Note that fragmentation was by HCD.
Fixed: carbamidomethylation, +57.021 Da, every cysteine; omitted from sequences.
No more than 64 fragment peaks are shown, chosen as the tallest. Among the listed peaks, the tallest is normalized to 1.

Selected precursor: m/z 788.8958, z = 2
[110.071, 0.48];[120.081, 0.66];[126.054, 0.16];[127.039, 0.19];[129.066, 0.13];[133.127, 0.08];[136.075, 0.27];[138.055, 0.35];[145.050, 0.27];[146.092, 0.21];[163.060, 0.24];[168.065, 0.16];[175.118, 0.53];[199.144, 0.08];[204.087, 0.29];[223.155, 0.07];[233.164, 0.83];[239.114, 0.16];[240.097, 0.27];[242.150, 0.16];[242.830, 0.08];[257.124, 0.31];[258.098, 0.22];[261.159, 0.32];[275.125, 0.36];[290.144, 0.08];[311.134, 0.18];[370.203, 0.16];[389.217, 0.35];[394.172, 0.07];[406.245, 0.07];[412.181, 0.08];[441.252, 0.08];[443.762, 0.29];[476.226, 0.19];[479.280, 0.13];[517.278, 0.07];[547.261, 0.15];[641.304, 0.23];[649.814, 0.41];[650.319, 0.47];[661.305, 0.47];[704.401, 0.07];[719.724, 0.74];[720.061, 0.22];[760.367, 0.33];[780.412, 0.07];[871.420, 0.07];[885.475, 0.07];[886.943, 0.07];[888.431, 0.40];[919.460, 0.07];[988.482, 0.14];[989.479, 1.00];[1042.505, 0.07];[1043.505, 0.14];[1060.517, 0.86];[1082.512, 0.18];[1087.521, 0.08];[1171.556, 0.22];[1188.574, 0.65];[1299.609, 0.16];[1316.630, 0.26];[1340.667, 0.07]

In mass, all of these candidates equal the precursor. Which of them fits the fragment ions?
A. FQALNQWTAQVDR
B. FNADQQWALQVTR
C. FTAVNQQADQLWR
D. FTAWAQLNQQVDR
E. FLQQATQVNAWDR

E, that is, FLQQATQVNAWDR. Matched b and y ions per candidate: 8 for A, 1 for B, 1 for C, 6 for D and 14 for E.

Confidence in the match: 99%
Peak identities: immonium F 120.081, y1 175.118, a2 233.164, int. LQ 242.150, int. QQ 257.124, b2 261.159, y2 290.144, b3 389.217, y3 476.226, b4 517.278, y4 547.261, y11-H2O^2 649.814, y11-H2O^2 13C 650.319, y5 661.305, y6 760.367, y7 888.431, y8 989.479, y9-H2O 1042.505, y9 1060.517, y10-NH3 1171.556, y10 1188.574, y11-NH3 1299.609, y11 1316.630